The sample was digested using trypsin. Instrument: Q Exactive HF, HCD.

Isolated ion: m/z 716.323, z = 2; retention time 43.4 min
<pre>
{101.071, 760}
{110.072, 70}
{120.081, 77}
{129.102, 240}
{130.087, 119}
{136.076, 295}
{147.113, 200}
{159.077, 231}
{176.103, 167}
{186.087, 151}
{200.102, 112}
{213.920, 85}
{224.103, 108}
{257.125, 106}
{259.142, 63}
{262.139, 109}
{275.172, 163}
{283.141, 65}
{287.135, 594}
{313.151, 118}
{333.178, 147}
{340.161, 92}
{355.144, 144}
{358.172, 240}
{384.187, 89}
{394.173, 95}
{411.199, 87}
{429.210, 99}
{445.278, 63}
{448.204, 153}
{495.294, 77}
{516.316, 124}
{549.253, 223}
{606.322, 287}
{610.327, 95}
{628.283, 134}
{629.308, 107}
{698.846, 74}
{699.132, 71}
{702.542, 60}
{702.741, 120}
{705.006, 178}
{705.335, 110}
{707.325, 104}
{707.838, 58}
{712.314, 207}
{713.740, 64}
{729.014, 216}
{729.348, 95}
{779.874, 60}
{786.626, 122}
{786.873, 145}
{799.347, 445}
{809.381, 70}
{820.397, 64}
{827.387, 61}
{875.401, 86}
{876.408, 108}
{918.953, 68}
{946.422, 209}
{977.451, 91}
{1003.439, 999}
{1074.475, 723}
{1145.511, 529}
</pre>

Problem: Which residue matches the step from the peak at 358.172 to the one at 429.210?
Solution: The observed gap, 71.038, agrees with the residue mass of alanine (A), 71.037.

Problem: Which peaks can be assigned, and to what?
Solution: 101.071 -> Q immonium, 120.081 -> F immonium, 129.102 -> y1-H2O+, 130.087 -> y1-NH3+, 136.076 -> Y immonium, 147.113 -> y1+, 159.077 -> b2+, 186.087 -> internal GQ, 200.102 -> internal QA, 257.125 -> internal GQA, 259.142 -> a3+, 262.139 -> y2+, 287.135 -> b3+, 333.178 -> y3+, 340.161 -> b4-H2O+, 358.172 -> b4+, 411.199 -> b5-H2O+, 429.210 -> b5+, 448.204 -> y4+, 549.253 -> y5+, 628.283 -> y12-H2O++, 707.325 -> precursor-H2O++, 712.314 -> y6+, 799.347 -> y7+, 946.422 -> y8+, 1003.439 -> y9+, 1074.475 -> y10+, 1145.511 -> y11+

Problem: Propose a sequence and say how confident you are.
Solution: TGQAAGFSYTDAN(deam)K (very high, 99%)

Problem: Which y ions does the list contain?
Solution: y1, y2, y3, y4, y5, y6, y7, y8, y9, y10 and y11.

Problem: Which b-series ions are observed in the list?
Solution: b2, b3, b4 and b5.

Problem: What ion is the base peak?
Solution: What appears at m/z 1003.439 is y9+, namely the last 9 residues (GFSYTDANK), charge 1+.

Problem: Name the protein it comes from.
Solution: Cytochrome c, somatic (Cycs, P62897), residues 41 to 54.